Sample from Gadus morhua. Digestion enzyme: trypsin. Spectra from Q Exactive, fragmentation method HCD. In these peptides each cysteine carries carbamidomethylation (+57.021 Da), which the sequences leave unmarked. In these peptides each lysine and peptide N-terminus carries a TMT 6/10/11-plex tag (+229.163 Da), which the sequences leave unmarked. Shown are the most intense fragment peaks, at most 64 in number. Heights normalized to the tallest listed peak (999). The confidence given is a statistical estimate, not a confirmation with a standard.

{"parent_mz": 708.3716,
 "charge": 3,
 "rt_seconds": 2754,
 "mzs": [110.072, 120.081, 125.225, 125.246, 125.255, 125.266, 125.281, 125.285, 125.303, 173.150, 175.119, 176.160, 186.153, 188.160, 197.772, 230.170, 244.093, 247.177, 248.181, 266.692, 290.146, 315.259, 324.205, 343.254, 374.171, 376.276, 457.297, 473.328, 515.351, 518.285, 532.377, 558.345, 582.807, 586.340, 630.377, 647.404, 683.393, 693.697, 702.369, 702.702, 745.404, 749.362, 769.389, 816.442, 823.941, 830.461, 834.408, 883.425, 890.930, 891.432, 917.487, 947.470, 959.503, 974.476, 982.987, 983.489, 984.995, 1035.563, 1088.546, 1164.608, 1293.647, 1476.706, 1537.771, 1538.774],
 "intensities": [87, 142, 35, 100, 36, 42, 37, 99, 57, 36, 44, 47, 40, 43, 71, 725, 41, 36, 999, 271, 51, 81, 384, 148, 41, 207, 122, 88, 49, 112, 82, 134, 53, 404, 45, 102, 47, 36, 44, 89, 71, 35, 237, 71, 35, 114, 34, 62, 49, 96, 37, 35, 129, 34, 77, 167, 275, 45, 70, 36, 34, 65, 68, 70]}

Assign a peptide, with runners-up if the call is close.
* LNEPFEETTADDRK (firm, 99%)

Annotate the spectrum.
[(120.081, "imm(F)"), (230.170, "tag ion"), (244.093, "internal-NE"), (266.692, "y2^2+"), (315.259, "a1"), (324.205, "y3^2+"), (343.254, "b1"), (374.171, "internal-EPF"), (376.276, "y1"), (457.297, "b2"), (515.351, "y2-17"), (518.285, "y7^2+"), (532.377, "y2"), (558.345, "a3"), (582.807, "y8^2+"), (586.340, "b3"), (630.377, "y3-17"), (647.404, "y3"), (683.393, "b4"), (702.369, "parent-18^3+"), (702.702, "parent-17^3+"), (745.404, "y4-17"), (769.389, "y11^2+"), (816.442, "y5-17"), (830.461, "b5"), (890.930, "y13^2+"), (891.432, "y13^2+ isotope"), (917.487, "y6-17"), (959.503, "b6"), (1035.563, "y7"), (1088.546, "b7"), (1164.608, "y8"), (1293.647, "y9"), (1476.706, "b11"), (1537.771, "y11"), (1538.774, "y11 isotope")]

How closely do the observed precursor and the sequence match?
That is an error of -0.9 ppm, since the calculated m/z is 708.3722.

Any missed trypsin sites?
Uncut after R13; total 1.

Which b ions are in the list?
b1, b2, b3, b4, b5, b6, b7 and b11.